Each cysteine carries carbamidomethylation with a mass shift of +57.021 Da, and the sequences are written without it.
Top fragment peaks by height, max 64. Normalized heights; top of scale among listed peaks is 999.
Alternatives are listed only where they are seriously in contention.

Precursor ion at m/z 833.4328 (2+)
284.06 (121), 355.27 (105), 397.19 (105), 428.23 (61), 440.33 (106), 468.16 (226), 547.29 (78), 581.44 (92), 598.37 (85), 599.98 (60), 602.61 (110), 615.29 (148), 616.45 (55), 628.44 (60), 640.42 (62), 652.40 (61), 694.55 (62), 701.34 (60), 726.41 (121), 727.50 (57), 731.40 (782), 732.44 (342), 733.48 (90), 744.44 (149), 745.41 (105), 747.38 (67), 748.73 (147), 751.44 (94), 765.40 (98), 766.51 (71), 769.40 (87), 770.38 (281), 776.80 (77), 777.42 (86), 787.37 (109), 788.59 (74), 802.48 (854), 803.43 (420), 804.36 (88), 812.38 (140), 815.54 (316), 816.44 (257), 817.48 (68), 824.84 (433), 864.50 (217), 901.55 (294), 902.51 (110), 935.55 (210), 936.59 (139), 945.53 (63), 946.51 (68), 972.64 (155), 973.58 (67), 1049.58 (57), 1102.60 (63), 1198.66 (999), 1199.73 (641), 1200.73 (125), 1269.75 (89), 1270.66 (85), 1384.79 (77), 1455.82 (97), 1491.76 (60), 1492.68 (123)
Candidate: LPADAPEAVAPSPGAFR (0.99)
Modifications: none | Formula: C75H116N20O23 | Calculated monoisotopic mass: 1664.8522 Da | Precursor error: -0.7 ppm | Intensity explained: 64% | Cleavages seen: 10 of 16 | Source protein: Hydroxymethylglutaryl-CoA synthase (mvaS, Q1D4I1) | Organism: Myxococcus xanthus | Order not shown by the fragments: P6-E7, P11-F16
Annotation: [(1198.66, "y12"), (802.48, "y8"), (731.40, "y7"), (1199.73, "y12 isotope"), (824.84, "prec-H2O(2+)"), (803.43, "y8 isotope"), (732.44, "y7 isotope"), (901.55, "y9"), (468.16, "b5"), (864.50, "b9"), (935.55, "b10"), (972.64, "y10"), (936.59, "b10 isotope"), (902.51, "y9 isotope"), (440.33, "a5"), (397.19, "b4"), (765.40, "b8"), (1455.82, "y15"), (1269.75, "y13"), (1270.66, "y13 isotope"), (776.80, "y16(2+)"), (1384.79, "y14"), (747.38, "b8-H2O"), (973.58, "y10 isotope"), (1102.60, "b12-NH3"), (694.55, "b7"), (599.98, "y12(2+)"), (1491.76, "b16")]

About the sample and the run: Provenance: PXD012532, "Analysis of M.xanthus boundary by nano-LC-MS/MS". Sample: Myxococcus xanthus DK 1622. Proteomics of Myxococcus xanthus colony boundaries formed between wild-type DK1622 and the incompatible immunity mutant ΔMXAN_0049 on agar plates. Cells from the boundary zone are compared with cells from non-boundary interaction zones (DK1622 against DK1622 and ΔMXAN_0049 against ΔMXAN_0049), with three biological replicates each. Recorded for this sample: strain: DK1622; material: colony cells from interaction zone; medium: CTT agar (1.5%); pairing: wild type with wild type (non-boundary); genotype: wild type. Digested with trypsin. Fragmentation: CID; instrument: LTQ Orbitrap Velos. Fragment tolerance: 0.5 m/z.